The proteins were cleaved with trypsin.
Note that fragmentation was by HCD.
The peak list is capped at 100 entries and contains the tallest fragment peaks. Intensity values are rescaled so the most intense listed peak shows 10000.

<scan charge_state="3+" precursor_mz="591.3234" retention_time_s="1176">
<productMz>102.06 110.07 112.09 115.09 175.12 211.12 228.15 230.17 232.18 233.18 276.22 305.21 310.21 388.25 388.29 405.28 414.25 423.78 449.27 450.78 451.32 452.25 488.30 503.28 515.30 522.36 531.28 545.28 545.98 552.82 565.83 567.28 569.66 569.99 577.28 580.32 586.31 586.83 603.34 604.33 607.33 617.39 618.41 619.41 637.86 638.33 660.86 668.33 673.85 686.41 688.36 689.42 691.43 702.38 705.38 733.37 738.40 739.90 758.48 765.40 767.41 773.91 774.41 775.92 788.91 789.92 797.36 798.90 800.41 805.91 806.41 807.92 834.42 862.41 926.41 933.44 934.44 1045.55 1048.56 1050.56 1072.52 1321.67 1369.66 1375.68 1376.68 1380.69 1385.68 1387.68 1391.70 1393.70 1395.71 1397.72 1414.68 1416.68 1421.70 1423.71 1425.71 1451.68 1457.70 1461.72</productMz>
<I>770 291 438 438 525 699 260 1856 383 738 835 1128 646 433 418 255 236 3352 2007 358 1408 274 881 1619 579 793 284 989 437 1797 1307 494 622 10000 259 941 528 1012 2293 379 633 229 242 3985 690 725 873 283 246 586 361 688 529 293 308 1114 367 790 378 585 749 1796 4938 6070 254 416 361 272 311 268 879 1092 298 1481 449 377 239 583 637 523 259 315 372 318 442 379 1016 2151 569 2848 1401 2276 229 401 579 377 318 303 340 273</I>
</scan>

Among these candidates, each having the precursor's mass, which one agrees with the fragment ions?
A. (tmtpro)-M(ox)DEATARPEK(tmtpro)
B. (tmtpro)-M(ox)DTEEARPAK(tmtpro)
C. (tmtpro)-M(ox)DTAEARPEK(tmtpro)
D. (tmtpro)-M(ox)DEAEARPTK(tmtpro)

Candidate B: (tmtpro)-M(ox)DTEEARPAK(tmtpro).

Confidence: 0.99
Ions assigned: 102.06 -> immonium E; 112.09 -> immonium R-NH3; 305.21 -> whole tag; 310.21 -> y3^2; 423.78 -> y5^2; 451.32 -> y1; 452.25 -> b1; 488.30 -> y6^2; 503.28 -> b2-CH4SO; 522.36 -> y2; 552.82 -> y7^2; 567.28 -> b2; 569.99 -> parent-CH4SO^3; 577.28 -> b7^2; 603.34 -> y8^2; 604.33 -> b3-CH4SO; 619.41 -> y3; 660.86 -> y9^2; 668.33 -> b3; 733.37 -> b4-CH4SO; 758.48 -> y4-NH3; 797.36 -> b4; 862.41 -> b5-CH4SO; 926.41 -> b5; 933.44 -> b6-CH4SO